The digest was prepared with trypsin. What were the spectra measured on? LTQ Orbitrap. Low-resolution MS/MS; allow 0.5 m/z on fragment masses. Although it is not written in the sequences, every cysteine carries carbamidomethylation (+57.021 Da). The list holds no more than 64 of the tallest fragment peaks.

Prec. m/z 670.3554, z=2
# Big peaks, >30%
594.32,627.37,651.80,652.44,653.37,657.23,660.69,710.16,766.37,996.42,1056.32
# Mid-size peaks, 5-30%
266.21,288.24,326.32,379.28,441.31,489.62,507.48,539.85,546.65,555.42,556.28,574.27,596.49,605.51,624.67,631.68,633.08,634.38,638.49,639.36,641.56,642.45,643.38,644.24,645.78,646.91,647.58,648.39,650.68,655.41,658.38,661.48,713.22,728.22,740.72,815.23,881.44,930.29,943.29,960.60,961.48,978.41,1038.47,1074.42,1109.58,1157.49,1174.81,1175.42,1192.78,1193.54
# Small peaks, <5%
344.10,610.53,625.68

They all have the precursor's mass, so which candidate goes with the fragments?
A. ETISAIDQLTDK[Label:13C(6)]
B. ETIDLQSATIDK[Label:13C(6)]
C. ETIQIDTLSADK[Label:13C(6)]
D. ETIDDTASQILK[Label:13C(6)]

The answer is D. Matching b and y ions: 6 for A, 7 for B, 5 for C and 15 for D.

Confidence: 99%
Marked peaks:
ion	m/z
y2	266.21
y3	379.28
y4	507.48
y5	594.32
y7	766.37
y8	881.44
y8 2+	441.31
y9	996.42
y10	1109.58
y10 2+	555.42
b3	344.10
b5	574.27
b9	961.48
b10	1074.42
y6-NH3	648.39
y9-H2O	978.41
y11-NH3	1193.54
b6-H2O	657.23
b7-H2O	728.22
b8-H2O	815.23
b9-H2O	943.29
b6-H2O iso1	658.38